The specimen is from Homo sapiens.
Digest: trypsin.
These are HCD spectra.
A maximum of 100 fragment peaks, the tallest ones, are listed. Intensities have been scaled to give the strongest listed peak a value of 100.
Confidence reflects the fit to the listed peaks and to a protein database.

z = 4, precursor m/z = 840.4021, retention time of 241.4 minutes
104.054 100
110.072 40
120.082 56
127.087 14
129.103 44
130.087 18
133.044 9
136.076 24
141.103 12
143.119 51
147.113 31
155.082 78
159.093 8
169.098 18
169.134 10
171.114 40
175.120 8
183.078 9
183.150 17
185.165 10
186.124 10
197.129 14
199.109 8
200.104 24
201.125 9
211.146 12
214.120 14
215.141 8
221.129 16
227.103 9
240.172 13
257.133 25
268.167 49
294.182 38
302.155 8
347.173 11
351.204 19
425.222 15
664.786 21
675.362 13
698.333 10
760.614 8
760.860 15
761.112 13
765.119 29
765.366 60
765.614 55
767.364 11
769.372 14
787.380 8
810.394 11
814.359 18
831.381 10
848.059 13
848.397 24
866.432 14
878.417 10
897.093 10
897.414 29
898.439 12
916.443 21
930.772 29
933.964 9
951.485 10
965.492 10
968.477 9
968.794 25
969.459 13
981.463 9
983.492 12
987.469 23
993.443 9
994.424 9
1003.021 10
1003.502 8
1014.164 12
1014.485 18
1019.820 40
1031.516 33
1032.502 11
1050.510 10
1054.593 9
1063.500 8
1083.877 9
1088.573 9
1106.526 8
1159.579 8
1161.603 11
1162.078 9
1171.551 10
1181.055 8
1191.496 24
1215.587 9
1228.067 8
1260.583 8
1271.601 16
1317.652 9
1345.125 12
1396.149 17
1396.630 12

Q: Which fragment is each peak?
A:
mz,ion
104.054,Imm-M
110.072,Imm-H
120.082,Imm-F
129.103,y1-H2O
130.087,y1-NH3
133.044,Imm-C(cam)
143.119,a2
147.113,y1
171.114,b2
268.167,internal-PGL
294.182,y2
302.155,b3
425.222,y3
664.786,y10^2
698.333,y5
765.119,y26^4
765.366,y26^4+i
765.614,y26^4+2i
769.372,y6
814.359,y13^2
848.059,y21^3
848.397,y21^3+i
897.093,y22^3
916.443,y7
930.772,y23^3
987.469,y25^3
993.443,y16^2
1019.820,y26^3
1063.500,y27^3
1106.526,y18^2
1191.496,y9
1228.067,y20^2
1271.601,y21^2
1345.125,y22^2

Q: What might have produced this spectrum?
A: GLMPGLTFSNELISRDEGLHC[+57.0215]DFAC[+57.0215]LMFK
Est. probability: 99%